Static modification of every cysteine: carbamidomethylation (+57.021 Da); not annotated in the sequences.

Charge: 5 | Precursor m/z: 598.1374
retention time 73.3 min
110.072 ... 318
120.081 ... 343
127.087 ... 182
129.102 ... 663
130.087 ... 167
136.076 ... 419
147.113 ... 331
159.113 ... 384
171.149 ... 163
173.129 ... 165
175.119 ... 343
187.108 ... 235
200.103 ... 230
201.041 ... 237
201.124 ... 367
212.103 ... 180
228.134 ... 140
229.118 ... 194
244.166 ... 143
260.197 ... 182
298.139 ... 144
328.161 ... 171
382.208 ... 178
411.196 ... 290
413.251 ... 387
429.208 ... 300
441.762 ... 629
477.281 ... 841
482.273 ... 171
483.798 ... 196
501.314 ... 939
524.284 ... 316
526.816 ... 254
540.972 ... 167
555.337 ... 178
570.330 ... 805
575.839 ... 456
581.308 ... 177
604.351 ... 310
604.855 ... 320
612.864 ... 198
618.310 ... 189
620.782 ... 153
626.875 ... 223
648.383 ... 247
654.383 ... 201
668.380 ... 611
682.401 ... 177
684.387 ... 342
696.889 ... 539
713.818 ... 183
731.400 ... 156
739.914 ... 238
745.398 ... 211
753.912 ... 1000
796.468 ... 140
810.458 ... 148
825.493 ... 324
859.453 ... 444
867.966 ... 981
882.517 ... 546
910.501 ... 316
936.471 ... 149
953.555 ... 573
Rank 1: RVVISRPTGPSGQGNLDISVAGPNIPTKR
Estimated confidence: very high
Monoisotopic mass: 2985.6472 Da; Cleavages seen: 15 of 28; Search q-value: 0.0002
Annotation: y1 (175.119), y4 (501.314), y7 (825.493), y7 2+ (413.251), y8 (882.517), y8 2+ (441.762), y9 (953.555), y9 2+ (477.281), y10 2+ (526.816), y11 2+ (570.330), y12 2+ (626.875), y13 2+ (684.387), b9 2+ (483.798), b11 2+ (575.839), b12 2+ (604.351), b13 2+ (668.380), b14 2+ (696.889), b15 2+ (753.912), b16 2+ (810.458), b17 2+ (867.966), b2-NH3 2+ (120.081), b15-NH3 2+ (745.398), b17-NH3 2+ (859.453), internal SV-CO (159.113), internal IS-CO (173.129), internal SV (187.108), internal IS (201.124), internal PN (212.103), internal NL (228.134), internal LD (229.118), internal GPNI (382.208), b12 2+ isotope (604.855)

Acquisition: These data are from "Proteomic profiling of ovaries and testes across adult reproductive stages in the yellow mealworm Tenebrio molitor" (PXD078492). The biological material was derived from Tenebrio molitor. Recorded for this sample: material: ovary; time: 1 days post-eclosion. The enzyme used for digestion was trypsin. These are HCD spectra acquired on Q Exactive HF.